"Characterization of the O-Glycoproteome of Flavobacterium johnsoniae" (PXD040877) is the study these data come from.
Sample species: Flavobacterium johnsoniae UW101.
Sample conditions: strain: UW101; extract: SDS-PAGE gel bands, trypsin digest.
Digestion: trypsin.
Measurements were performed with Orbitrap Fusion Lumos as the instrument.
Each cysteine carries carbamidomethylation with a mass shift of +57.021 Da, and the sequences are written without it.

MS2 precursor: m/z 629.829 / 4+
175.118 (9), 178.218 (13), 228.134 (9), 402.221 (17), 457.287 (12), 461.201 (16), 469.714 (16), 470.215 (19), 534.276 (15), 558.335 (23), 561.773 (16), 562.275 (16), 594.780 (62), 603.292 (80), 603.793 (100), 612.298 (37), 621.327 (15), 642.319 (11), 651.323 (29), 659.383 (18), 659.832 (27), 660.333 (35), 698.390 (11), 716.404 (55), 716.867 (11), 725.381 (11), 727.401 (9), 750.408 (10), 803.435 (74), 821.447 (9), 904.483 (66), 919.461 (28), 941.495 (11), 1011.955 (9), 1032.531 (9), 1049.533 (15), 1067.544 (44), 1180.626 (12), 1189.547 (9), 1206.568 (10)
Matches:
- [Delta:H(2)C(2)]-KDSIHTDDLATIIYTSGTTGRPK (0.85)
- something unlisted (0.15)
Backbone bonds with an ion: 11 of 22; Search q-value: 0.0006; Organism: Flavobacterium johnsoniae; Residues the ladder does not order: K1-D8, L9-A10, G20-K23
Marked peaks: y4 at 457.287, y5 at 558.335, y6 at 659.383, y7 at 716.404, y8 at 803.435, y8(2+) at 402.221, y9 at 904.483, y10 at 1067.544, y10(2+) at 534.276, y11 at 1180.626, b8(2+) at 469.714, b10(2+) at 561.773, b11(2+) at 612.298, b13(2+) at 725.381, y7-18 at 698.390, y10-18 at 1049.533, b8-17(2+) at 461.201, b11-17 at 1206.568, b11-18(2+) at 603.292, b12-18(2+) at 659.832, b13-17(2+) at 716.867, b8(2+) iso1 at 470.215, b10(2+) iso1 at 562.275, b11-18(2+) iso1 at 603.793, b12-18(2+) iso1 at 660.333